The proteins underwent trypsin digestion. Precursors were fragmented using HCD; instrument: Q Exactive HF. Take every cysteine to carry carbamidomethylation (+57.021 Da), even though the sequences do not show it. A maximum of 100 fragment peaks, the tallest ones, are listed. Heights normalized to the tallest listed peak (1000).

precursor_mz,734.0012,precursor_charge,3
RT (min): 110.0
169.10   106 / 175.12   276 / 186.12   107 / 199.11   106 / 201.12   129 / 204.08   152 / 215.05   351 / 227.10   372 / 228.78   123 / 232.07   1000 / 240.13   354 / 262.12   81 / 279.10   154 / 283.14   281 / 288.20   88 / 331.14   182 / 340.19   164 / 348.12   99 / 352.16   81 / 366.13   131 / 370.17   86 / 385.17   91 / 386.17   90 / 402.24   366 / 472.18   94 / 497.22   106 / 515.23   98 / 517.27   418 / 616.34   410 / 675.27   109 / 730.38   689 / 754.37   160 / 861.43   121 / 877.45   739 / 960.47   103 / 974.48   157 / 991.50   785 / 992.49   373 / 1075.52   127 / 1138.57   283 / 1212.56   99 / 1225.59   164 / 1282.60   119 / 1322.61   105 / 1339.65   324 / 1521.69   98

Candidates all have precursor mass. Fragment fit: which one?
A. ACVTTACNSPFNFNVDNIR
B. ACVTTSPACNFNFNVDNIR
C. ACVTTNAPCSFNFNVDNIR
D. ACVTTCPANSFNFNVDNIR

D = ACVTTCPANSFNFNVDNIR. In terms of matched b and y ions, the counts are 11 for A, 11 for B, 12 for C and 14 for D.

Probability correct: 99%
Annotated peaks: int. PA (169.10) | y1 (175.12) | int. VT (201.12) | a2 (204.08) | b2 (232.07) | int. FN (262.12) | int. PAN (283.14) | y2 (288.20) | b3 (331.14) | y3 (402.24) | b5-H2O (515.23) | y4 (517.27) | y5 (616.34) | b6-H2O (675.27) | y6 (730.38) | y13++ (754.37) | y7 (877.45) | y8-NH3 (974.48) | y8 (991.50) | y9 (1138.57) | y10 (1225.59) | y11-NH3 (1322.61) | y11 (1339.65)